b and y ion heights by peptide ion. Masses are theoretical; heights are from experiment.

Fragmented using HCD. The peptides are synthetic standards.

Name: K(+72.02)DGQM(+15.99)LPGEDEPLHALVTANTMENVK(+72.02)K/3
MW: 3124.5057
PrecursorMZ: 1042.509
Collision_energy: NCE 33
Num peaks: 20
147.113 35 y1
316.150 52 b2
347.229 100 y2
373.172 76 b3
446.297 12 y3
501.230 25 b4
560.340 24 y4
648.266 22 b5
689.383 40 y5
761.350 23 b6
910.430 21 b16^2+
921.471 15 y7
1106.551 12 y9
1183.089 48 y21^2+
1207.599 53 y10
1306.667 31 y11
1419.751 14 y12
1490.788 21 y13
1819.853 19 b16
1837.984 14 y16

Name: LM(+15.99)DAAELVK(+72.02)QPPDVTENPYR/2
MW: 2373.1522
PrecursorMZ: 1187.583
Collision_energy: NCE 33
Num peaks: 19
175.119 8 y1
261.127 3 b2
376.154 9 b3
435.235 6 y3
447.191 6 b4
518.228 3 b5
549.278 10 y4
647.271 8 b6
760.355 5 b7
859.423 3 b8
878.437 16 y7
993.464 8 y8
1059.539 4 b9
1090.516 9 y9
1187.569 100 y10
1315.628 15 y11
1515.744 29 y12
1614.812 10 y13
1727.896 5 y14

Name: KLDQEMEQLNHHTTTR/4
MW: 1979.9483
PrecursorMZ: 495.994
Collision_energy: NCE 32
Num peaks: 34
175.119 56 y1
189.111 1 y3^2+
242.186 8 b2
243.140 27 b4^2+
276.167 13 y2
307.661 2 b5^2+
369.860 3 y9^3+
373.181 2 b6^2+
376.694 13 y6^2+
377.214 26 y3
433.715 22 y7^2+
437.702 2 b7^2+
456.219 2 b11^3+
478.262 45 y4
485.272 22 b4
490.257 52 y8^2+
501.732 3 b8^2+
542.255 1 y13^3+
554.286 18 y9^2+
580.597 2 y14^3+
602.953 6 b15^3+
614.314 96 b5
615.321 100 y5
618.808 44 y10^2+
684.328 16 y11^2+
745.355 24 b6
748.849 4 y12^2+
752.380 15 y6
866.423 7 y7
870.392 1 y14^2+
874.398 10 b7
979.507 6 y8
1002.456 2 b8
1115.540 1 b9

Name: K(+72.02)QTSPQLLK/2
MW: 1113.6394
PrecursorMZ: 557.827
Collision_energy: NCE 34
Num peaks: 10
147.113 37 y1
260.197 29 y2
329.182 37 b2
373.281 11 y3
430.230 12 b3
598.392 37 y5
685.424 19 y6
742.373 8 b6
786.472 100 y7
914.531 21 y8

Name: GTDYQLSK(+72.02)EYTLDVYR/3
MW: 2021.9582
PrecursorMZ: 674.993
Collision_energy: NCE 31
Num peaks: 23
159.076 45 b2
175.119 95 y1
274.103 38 b3
338.182 17 y2
437.167 16 b4
437.251 72 y3
465.240 17 y7^2+
483.232 1 b8^2+
552.278 84 y4
565.225 9 b5
629.819 10 y9^2+
665.362 100 y5
673.335 3 y10^2+
678.309 12 b6
766.409 93 y6
793.865 3 b13^2+
929.473 75 y7
965.457 6 b8
1058.515 51 y8
1094.500 7 b9
1258.631 2 y9
1345.663 4 y10
1458.747 4 y11

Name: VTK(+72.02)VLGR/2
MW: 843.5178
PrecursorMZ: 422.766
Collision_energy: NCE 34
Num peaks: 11
175.119 16 y1
201.123 10 b2
232.140 22 y2
322.708 6 y5^2+
345.224 49 y3
373.232 8 y6^2+
401.239 13 b3
444.293 100 y4
500.308 1 b4
644.409 88 y5
745.457 65 y6

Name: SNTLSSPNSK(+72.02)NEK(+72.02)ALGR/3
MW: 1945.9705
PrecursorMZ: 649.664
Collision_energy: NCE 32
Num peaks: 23
175.119 100 y1
202.082 21 b2
232.140 23 y2
303.130 9 b3
308.692 2 y5^2+
345.224 12 y3
373.214 2 y6^2+
416.214 3 b4
416.262 20 y4
430.235 1 y7^2+
530.293 3 y8^2+
590.278 1 b6
616.378 8 y5
666.307 1 b12^2+
679.357 11 y11^2+
722.873 5 y12^2+
745.420 10 y6
801.374 1 b8
858.426 1 b15^2+
859.463 23 y7
888.406 1 b9
1059.579 4 y8
1146.611 8 y9

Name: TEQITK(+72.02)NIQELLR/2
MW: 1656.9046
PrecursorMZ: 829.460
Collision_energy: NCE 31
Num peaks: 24
175.119 42 y1
231.098 38 b2
288.203 12 y2
359.156 80 b3
386.240 1 y6^2+
401.287 16 y3
472.240 13 b4
530.330 19 y4
543.319 2 y8^2+
573.288 4 b5
593.843 4 y9^2+
650.385 1 y10^2+
658.388 30 y5
714.414 1 y11^2+
771.472 19 y6
773.404 3 b6
885.515 58 y7
1085.631 40 y8
1128.589 1 b9
1186.679 100 y9
1257.632 1 b10
1299.763 31 y10
1427.822 11 y11
1483.800 1 b12

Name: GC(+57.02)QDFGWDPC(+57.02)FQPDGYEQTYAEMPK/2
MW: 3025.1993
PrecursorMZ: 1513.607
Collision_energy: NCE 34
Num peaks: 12
147.113 21 y1
218.059 51 b2
244.166 100 y2
375.206 37 y3
461.145 46 b4
575.286 36 y5
608.213 22 b5
738.349 17 y6
839.397 23 y7
967.455 27 y8
1316.583 29 y11
1528.662 79 y13